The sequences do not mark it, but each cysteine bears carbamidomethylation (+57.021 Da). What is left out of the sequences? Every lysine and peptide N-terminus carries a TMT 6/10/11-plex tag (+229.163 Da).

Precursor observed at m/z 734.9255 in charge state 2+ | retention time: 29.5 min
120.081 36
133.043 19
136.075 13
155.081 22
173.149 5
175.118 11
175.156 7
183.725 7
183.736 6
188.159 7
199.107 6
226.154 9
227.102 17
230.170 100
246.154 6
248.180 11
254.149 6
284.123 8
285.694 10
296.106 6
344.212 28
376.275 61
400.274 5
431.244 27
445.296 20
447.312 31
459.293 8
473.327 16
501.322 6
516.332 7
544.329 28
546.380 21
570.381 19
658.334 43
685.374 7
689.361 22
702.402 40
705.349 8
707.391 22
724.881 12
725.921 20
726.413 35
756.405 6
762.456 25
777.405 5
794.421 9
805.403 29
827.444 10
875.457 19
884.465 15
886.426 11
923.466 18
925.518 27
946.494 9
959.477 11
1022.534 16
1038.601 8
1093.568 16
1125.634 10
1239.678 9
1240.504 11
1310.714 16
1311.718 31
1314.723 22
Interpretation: NSLYSEVAK
Match confidence: 99%
Competing matches: none close
PTMs: only the fixed ones
Elemental formula: C60[13C]8H111N13[15N]2O20
Theoretical neutral mass: 1467.8339 Da
Error: +1.7 ppm
Share of listed intensity explained: 46%
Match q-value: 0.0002
Precursor neutral mass: 1467.836 Da
Fragment ions: 136.075: Y immonium, 230.170: intact tag, 344.212: b1, 376.275: y1, 431.244: b2, 447.312: y2, 516.332: a3, 544.329: b3, 546.380: y3, 707.391: b4, 725.921: prec-H2O^2, 726.413: prec-NH3^2, 762.456: y5, 794.421: b5, 923.466: b6, 925.518: y6, 1022.534: b7, 1038.601: y7, 1093.568: b8, 1125.634: y8

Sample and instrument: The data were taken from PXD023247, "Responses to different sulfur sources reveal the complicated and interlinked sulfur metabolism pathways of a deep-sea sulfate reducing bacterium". Species: Oceanidesulfovibrio marinus. Proteolytic enzyme: trypsin. The mass spectrometer used was Q Exactive Plus, with HCD as the fragmentation method.